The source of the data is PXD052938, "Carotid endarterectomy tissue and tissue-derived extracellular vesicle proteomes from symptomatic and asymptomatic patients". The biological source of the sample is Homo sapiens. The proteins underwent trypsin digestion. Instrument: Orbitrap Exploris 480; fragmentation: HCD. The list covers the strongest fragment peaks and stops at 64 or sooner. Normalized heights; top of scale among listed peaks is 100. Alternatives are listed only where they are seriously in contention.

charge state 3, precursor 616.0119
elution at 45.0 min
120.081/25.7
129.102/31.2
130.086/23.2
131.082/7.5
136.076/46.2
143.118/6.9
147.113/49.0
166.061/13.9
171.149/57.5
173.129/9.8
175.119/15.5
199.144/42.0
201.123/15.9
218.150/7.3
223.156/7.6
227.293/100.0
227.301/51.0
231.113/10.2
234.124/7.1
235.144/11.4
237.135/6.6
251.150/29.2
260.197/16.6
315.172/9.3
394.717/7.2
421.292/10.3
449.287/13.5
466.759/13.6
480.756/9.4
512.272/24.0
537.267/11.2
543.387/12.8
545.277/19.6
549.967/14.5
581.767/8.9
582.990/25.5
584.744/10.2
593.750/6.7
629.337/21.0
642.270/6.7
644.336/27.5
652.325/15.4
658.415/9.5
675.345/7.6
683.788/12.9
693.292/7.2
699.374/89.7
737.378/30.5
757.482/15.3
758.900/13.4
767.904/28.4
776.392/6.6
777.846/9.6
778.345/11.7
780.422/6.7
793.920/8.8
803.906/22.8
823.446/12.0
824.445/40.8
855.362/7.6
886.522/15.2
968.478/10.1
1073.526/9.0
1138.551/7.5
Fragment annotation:
y1 +K 147.113
y2 +I 260.197
y5 +IGL 543.387
y6 +D 658.415
y7 +V 757.482
y8 +Q[+0.9840] 886.522
y12^2 699.374
y13^2 +H 767.904
y13^3 512.272
y14^2 +L 824.445
y14^3 549.967
y15^3 +V 582.990
b2 +VV 199.144
b4 +LH 449.287
b7 +PNY 823.446
b8^2 +H 480.756
b9^2 +Q[+0.9840] 545.277
b11^2 +VD 652.325
b13^2 +IG 737.378
b14^2 +L 793.920
y1-H2O 129.102
y1-NH3 130.086
y13-H2O^2 758.900
a2 171.149
a4 421.292
internal LH-CO 223.156
internal LH 251.150
imm(Y) 136.076
Assignment: VVLHPNYHQ[+0.9840]VDIGLIK 0.99
Formula: C86H136N22O23
Calculated monoisotopic mass: 1845.0149 Da
Precursor mass error: -0.5 ppm
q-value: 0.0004
Organism: Homo sapiens